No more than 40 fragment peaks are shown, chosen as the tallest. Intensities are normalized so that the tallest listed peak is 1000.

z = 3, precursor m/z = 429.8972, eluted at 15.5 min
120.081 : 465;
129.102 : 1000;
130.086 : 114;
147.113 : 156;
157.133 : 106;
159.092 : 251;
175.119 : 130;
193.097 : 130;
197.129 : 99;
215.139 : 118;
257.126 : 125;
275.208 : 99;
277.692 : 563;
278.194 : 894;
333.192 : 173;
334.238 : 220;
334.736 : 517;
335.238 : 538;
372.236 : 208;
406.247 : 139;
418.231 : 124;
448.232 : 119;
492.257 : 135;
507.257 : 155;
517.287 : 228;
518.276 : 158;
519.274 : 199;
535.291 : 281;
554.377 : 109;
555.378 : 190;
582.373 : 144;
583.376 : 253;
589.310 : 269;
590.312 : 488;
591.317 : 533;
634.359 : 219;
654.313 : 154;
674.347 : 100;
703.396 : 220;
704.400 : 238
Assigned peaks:
147.113,y1
275.208,y2
406.247,y3
535.291,y4
634.359,y5
507.257,b5
129.102,y1-H2O
130.086,y1-NH3
120.081,Imm-F
Rank 1: SKGYAFVEMKK
Match probability: 99%
Other possibilities: nothing close
Elemental formula: C59H94N14O16S; Monoisotopic mass: 1286.6693 Da; Share of listed intensity explained: 25%; Bond coverage: 6 of 10; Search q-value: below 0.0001; Species: Akkermansia muciniphila; Observed mass: 1286.670 Da; Stretches of unproven order: S1-A5

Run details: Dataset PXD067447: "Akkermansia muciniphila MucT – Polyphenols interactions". The biological source of the sample is Akkermansia muciniphila ATCC BAA-835. Experimental condition: strain: MucT (ATCC BAA-835); material: cells; medium: basal medium; treatment: vehicle control; time: 21 h. Enzyme: trypsin. Measured on Orbitrap Exploris 480 (HCD).